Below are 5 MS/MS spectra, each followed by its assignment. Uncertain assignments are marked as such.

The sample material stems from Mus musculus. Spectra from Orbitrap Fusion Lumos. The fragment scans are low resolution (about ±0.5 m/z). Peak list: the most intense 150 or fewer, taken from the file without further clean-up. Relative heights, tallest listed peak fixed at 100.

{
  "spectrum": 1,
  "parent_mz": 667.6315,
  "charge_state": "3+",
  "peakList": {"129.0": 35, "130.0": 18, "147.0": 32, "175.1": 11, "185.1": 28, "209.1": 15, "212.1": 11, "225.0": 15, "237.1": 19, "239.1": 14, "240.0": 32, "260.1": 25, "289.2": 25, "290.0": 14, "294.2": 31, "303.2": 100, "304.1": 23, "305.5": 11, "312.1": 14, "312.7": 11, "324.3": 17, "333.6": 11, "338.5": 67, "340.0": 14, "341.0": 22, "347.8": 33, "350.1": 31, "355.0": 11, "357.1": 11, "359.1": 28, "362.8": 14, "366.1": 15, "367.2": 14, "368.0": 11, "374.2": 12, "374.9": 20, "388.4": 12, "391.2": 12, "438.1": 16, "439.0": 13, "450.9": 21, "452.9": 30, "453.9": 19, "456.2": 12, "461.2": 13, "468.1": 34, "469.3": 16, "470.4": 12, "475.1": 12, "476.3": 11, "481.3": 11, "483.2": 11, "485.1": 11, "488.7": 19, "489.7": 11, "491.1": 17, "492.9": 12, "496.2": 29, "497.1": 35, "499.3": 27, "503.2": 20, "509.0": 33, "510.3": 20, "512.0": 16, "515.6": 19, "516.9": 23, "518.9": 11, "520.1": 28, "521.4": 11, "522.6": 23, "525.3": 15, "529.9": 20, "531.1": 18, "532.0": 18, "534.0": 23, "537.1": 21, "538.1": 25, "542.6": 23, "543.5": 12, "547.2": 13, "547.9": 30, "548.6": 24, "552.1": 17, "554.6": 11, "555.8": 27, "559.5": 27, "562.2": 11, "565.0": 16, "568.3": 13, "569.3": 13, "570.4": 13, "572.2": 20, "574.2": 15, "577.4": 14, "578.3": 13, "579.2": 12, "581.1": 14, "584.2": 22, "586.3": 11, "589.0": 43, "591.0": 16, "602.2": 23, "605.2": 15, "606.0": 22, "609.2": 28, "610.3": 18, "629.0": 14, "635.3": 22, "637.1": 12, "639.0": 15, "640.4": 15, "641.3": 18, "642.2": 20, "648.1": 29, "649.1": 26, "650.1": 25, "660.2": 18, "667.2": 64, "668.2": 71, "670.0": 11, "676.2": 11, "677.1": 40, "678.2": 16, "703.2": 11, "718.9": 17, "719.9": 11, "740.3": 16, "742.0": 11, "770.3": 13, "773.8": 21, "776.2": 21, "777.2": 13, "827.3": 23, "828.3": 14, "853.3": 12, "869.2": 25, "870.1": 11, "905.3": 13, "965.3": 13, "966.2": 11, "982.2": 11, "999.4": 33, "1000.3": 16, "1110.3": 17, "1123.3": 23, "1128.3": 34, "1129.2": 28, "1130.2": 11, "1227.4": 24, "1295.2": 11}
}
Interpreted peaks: -
Best match: unassigned

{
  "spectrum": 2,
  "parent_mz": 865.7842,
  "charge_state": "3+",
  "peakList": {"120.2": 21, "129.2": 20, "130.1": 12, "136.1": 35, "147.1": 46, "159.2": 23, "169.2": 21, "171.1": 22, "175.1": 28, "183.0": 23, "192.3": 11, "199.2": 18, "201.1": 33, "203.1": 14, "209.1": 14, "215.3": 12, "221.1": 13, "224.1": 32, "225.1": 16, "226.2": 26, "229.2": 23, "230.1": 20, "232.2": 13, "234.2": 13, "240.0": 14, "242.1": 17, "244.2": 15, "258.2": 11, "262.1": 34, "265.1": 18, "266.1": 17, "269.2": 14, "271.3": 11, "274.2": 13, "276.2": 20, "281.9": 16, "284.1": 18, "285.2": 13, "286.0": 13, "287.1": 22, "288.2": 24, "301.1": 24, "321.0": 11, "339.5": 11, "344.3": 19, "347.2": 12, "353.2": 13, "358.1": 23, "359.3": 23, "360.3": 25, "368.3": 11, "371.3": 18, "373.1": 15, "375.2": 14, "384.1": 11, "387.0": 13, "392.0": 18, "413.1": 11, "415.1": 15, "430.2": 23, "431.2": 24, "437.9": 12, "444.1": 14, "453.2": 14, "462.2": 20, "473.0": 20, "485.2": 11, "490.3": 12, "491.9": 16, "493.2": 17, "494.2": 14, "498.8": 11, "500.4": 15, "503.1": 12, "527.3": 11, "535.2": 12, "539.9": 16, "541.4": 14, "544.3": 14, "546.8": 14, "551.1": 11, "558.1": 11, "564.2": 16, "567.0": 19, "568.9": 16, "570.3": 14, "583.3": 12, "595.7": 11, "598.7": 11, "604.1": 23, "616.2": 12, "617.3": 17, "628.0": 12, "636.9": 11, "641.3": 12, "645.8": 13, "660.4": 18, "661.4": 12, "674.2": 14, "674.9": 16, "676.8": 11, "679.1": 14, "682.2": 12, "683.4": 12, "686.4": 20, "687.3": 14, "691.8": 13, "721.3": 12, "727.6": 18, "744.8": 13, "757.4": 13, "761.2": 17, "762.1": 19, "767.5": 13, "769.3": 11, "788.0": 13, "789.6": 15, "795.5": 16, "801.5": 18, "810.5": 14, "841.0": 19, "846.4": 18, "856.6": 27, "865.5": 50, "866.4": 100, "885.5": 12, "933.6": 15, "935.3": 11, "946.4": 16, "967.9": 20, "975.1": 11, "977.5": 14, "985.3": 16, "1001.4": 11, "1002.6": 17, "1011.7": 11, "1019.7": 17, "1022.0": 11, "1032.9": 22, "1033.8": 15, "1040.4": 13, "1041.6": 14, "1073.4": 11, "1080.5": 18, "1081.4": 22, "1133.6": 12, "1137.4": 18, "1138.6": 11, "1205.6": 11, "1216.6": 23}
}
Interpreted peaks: 175.1: y1 +R, 682.2: y13++, 371.3: b3 +[+42.0106]-ART, 767.5: b7, 616.2: b11++, 583.3: y6-NH3, 1040.4: y10-H2O, 353.2: b3-H2O, 242.1: a2
Best match: [+42.0106]-ARTAPVEPPLRHPAPPS[+79.9663]PAAGEPR as its M+2 isotope (35%); alternatively [+42.0106]-ART[+79.9663]APVEPPLRHPAPPSPAAGEPR as its M+2 isotope (20%); alternatively other (45%)
Positional isomers that this scan does not fully resolve.

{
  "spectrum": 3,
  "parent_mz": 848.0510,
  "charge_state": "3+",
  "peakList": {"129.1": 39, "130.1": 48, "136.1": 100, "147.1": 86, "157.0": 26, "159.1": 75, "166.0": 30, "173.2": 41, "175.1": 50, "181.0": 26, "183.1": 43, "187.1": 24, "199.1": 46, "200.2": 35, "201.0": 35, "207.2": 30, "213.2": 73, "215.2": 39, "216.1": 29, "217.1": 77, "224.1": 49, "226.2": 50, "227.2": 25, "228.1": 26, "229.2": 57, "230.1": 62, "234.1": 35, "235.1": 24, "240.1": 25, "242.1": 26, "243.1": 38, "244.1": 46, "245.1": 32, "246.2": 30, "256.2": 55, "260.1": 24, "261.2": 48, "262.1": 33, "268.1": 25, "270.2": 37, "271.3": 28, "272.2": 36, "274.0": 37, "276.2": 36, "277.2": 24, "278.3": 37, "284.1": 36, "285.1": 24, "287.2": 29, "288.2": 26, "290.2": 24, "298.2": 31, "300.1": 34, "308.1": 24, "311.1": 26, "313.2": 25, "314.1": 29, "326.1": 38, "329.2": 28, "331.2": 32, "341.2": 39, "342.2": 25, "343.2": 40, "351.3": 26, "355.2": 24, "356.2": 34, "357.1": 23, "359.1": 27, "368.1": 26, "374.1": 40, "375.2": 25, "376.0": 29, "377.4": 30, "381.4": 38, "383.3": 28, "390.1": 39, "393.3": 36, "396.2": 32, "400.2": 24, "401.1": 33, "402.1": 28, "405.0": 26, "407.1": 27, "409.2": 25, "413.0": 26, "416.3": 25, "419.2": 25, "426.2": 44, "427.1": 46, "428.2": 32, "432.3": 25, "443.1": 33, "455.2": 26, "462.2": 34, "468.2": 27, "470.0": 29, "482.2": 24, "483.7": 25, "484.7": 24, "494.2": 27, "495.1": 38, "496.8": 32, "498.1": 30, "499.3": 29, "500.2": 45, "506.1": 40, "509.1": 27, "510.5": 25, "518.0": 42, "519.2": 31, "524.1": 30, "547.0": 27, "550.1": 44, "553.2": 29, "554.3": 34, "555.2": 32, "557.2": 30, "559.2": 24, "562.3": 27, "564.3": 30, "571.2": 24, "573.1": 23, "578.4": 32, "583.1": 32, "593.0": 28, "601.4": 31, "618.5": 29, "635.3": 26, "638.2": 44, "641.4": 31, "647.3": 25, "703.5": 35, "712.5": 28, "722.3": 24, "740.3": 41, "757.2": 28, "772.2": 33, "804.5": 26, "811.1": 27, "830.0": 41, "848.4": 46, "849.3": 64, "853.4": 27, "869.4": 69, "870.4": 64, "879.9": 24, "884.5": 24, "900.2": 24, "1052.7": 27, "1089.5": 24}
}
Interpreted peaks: -
Best match: no confident match

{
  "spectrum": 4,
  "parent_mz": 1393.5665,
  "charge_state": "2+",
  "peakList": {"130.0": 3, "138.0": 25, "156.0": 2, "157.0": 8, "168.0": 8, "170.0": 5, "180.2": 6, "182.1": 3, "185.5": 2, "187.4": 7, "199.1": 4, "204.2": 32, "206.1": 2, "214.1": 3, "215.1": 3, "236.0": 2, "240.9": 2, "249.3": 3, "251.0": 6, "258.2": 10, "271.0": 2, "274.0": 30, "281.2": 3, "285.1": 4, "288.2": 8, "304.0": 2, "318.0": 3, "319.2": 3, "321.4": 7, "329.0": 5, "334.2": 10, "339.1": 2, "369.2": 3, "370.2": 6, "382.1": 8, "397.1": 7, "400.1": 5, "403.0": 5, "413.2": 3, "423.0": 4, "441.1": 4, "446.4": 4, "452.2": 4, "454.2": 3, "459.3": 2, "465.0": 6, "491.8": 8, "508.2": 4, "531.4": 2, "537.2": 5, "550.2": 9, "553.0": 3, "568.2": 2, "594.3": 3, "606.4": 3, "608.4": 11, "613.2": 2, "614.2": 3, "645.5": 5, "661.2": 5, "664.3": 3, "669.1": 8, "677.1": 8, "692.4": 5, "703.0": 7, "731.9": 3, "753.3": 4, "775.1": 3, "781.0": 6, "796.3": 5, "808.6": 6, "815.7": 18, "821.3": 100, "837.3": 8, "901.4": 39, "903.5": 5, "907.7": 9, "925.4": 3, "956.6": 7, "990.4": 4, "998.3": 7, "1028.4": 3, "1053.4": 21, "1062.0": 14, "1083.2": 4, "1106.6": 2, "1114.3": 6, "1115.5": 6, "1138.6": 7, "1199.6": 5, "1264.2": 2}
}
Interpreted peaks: -
Best match: no reliable match

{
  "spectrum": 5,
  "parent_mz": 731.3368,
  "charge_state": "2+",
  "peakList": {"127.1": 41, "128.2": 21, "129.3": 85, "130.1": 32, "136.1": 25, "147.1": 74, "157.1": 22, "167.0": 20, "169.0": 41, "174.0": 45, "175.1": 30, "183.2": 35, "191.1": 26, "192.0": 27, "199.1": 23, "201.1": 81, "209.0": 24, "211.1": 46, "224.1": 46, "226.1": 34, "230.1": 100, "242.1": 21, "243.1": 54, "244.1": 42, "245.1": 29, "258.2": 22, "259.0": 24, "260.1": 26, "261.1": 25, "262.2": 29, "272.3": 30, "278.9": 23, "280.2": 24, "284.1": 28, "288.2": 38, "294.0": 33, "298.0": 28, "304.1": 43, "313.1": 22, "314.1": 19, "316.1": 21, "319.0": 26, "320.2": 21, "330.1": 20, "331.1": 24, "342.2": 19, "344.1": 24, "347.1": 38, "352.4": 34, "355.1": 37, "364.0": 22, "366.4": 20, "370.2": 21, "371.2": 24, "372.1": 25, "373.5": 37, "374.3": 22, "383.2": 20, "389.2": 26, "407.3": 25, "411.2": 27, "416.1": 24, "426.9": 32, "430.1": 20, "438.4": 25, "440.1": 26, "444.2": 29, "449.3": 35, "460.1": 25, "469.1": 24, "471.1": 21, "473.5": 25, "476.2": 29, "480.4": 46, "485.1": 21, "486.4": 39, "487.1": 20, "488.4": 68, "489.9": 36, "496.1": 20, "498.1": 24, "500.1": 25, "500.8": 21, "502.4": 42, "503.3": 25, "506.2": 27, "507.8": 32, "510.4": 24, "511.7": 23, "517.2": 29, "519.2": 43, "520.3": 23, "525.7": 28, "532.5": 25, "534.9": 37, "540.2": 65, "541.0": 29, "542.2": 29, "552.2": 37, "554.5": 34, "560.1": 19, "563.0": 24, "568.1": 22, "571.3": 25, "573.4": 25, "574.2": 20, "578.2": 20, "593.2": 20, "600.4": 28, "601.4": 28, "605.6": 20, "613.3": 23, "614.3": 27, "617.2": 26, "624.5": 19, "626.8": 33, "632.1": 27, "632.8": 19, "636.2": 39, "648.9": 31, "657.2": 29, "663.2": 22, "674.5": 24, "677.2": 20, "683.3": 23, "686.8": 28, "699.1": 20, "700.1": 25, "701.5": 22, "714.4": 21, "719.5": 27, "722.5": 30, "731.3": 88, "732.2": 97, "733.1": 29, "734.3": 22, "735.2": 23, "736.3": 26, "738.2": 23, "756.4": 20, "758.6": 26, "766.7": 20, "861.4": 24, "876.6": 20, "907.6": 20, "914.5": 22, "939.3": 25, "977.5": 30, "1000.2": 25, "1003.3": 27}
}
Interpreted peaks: -
Best match: no reliable match